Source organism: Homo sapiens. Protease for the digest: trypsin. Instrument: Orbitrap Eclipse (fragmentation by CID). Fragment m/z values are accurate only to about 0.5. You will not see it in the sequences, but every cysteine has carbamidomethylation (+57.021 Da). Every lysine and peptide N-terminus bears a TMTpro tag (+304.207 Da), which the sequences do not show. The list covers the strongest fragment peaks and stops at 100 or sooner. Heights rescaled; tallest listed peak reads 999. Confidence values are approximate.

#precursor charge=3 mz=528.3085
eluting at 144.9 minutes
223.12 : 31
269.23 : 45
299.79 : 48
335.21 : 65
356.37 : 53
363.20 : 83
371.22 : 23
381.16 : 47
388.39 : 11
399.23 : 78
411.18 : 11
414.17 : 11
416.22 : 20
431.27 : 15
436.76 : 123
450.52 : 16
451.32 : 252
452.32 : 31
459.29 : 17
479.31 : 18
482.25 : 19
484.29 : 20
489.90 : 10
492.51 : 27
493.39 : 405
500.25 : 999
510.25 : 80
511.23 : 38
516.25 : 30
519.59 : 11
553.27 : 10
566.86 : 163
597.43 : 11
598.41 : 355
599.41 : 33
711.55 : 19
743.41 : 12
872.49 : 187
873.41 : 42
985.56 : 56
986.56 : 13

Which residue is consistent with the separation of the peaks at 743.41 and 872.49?
The distance between the peaks is 129.08, which fits the residue mass of glutamate (E), 129.04.

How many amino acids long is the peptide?
The peptide is 8 residues long.

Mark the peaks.
299.79 (y2++), 356.37 (y3++), 363.20 (b4-H2O++), 436.76 (b5++), 451.32 (y1+), 452.32 (b1+), 484.29 (b6-H2O++), 493.39 (b6++), 598.41 (y2+), 599.41 (y2+ isotope), 743.41 (b4+), 872.49 (b5+), 873.41 (b5+ isotope), 985.56 (b6+), 986.56 (b6+ isotope)

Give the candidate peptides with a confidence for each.
1) FGSFEIFK (prob. 99%)

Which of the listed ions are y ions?
y1, y2 and y3.

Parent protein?
Protein adenylyltransferase SelO, mitochondrial (SELENOO, Q9BVL4), residues 254 to 261.

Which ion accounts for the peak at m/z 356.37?
At m/z 356.37 the ion is y3++, which denotes the last 3 residues (IFK), charge 2+.

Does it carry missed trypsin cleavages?
There are none.